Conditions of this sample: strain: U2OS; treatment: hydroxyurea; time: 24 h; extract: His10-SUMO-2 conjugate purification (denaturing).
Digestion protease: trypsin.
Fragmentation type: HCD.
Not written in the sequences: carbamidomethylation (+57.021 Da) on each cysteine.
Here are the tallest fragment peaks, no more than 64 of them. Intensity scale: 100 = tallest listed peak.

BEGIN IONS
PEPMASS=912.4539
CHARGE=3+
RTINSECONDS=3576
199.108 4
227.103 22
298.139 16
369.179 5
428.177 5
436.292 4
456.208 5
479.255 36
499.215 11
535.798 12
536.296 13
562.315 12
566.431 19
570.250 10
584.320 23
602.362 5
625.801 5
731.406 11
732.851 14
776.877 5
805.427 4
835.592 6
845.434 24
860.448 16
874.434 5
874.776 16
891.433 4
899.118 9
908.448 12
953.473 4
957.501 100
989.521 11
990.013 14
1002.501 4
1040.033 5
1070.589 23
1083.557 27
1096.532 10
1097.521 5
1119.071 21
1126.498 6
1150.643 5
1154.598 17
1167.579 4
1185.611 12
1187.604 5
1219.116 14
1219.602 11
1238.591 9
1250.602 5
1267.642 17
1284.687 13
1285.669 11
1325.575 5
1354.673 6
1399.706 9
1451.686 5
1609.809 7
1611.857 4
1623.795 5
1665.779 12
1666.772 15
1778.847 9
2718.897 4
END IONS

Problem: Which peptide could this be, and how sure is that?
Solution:
- (carb)-ASPEAASTPRDPIDVDLPEEAERVK, probability 99%

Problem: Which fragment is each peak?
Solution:
199.108: int. TP
227.103: int. PE
298.139: int. PEA
369.179: int. PEAA
428.177: b4
456.208: int. PEAAS
479.255: y8++
499.215: b5
535.798: y9++
536.296: y9++ isotope
570.250: b6
602.362: y5
731.406: y6
805.427: y14++
845.434: y23+++
860.448: y7
957.501: y8
989.521: y17++
1040.033: y18++
1070.589: y9
1083.557: y19++
1119.071: y20++
1126.498: b11
1154.598: y21++
1185.611: y10
1219.116: y22++
1267.642: y23++
1284.687: y11
1399.706: y12
1451.686: b14
1665.779: b16
1666.772: b16 isotope
1778.847: b17